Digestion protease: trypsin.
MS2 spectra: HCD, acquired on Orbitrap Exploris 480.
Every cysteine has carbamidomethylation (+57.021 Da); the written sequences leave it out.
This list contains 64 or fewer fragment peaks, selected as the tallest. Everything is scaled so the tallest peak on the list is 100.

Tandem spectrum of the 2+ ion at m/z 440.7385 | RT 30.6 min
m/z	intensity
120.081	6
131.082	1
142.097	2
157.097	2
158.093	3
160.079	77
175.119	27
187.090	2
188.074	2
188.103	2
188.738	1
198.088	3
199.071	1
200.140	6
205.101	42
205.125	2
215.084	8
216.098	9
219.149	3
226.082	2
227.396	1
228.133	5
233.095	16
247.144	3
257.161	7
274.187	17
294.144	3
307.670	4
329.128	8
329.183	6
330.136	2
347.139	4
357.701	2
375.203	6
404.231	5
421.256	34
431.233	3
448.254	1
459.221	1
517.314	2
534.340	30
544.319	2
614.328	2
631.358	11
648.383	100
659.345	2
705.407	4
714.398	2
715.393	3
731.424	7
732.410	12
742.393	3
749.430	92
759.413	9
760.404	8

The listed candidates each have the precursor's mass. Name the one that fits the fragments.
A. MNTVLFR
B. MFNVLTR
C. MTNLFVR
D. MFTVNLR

C fits best. Matched b and y ions stand at 4 for A, 2 for B, 8 for C and 2 for D.

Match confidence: 99%
Fragment matches: 175.119 y1 +R; 274.187 y2 +V; 421.256 y3 +F; 534.340 y4 +L; 648.383 y5 +N; 749.430 y6 +T; 233.095 b2 +MT; 347.139 b3 +N; 158.093 y1-NH3; 257.161 y2-NH3; 404.231 y3-NH3; 517.314 y4-NH3; 631.358 y5-NH3; 731.424 y6-H2O; 732.410 y6-NH3; 215.084 b2-H2O; 329.128 b3-H2O; 205.101 a2; 188.103 int(TN-CO); 198.088 int(TN-H2O); 200.140 int(NL-CO); 216.098 int(TN); 219.149 int(FV-CO); 228.133 int(NL); 247.144 int(FV); 329.183 int(TNL); 375.203 int(NLF); 120.081 F immonium